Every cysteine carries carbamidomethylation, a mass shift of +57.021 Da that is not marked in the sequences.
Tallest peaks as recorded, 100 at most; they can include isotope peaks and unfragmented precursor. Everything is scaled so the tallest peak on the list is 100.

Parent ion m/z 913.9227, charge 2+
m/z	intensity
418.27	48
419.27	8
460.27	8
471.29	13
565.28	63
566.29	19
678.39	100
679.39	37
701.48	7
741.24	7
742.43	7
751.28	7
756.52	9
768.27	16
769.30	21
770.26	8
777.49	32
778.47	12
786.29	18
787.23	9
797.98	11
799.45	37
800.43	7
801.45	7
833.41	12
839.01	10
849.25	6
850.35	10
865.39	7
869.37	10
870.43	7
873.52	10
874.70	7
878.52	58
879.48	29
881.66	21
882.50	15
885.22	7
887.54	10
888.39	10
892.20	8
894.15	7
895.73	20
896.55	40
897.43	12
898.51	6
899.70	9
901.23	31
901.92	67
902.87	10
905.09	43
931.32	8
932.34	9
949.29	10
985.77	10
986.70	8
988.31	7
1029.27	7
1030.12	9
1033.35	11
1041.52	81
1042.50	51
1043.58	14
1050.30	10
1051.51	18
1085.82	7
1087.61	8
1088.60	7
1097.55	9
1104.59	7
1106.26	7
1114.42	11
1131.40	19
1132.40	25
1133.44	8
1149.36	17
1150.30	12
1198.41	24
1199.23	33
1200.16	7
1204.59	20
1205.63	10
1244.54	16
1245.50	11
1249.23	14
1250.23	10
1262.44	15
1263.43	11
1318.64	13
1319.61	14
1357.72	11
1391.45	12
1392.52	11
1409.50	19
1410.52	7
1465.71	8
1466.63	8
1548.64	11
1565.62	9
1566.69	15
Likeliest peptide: MTEM(ox)NYYTVLFGVSR - 95%
Mods: oxidation on M4
Chemical formula: C81H123N19O25S2
Calculated monoisotopic mass: 1825.8379 Da
Bond coverage: 12 of 14
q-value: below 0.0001
Residues whose order the peaks leave open: M1-T2, S14-R15
Explained peaks: 678.39 is y6, 1041.52 is y9, 565.28 is y5, 878.52 is y8, 1042.50 is y9 iso1, 418.27 is y4, 905.09 is parent-H2O²⁺, 679.39 is y6 iso1, 777.49 is y7, 879.48 is y8 iso1, 1132.40 is b9-NH3, 769.30 is b6-NH3, 1204.59 is y10, 1409.50 is b11, 1131.40 is b9-H2O, 566.29 is y5 iso1, 786.29 is b6, 1149.36 is b9, 1244.54 is b10-H2O, 768.27 is b6-H2O, 1262.44 is b10, 1318.64 is y11, 778.47 is y7 iso1, 1150.30 is b9 iso1, 797.98 is y13²⁺, 1548.64 is b13-NH3, 1033.35 is b8-NH3, 1263.43 is b10 iso1, 1050.30 is b8, 1205.63 is y10 iso1, 949.29 is b7, 932.34 is b7-NH3, 787.23 is b6 iso1, 1565.62 is b13, 1466.63 is b12, 419.27 is y4 iso1, 931.32 is b7-H2O, 1133.44 is b9-NH3 iso1, 770.26 is b6-NH3 iso1, 1465.71 is y12, 1410.52 is b11 iso1

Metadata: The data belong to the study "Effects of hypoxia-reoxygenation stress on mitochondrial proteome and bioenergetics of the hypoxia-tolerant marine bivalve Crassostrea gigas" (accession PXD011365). The sample was sourced from Magallana gigas. The proteins had been digested by trypsin. Fragments were measured at unit resolution, so match them within 0.5 m/z.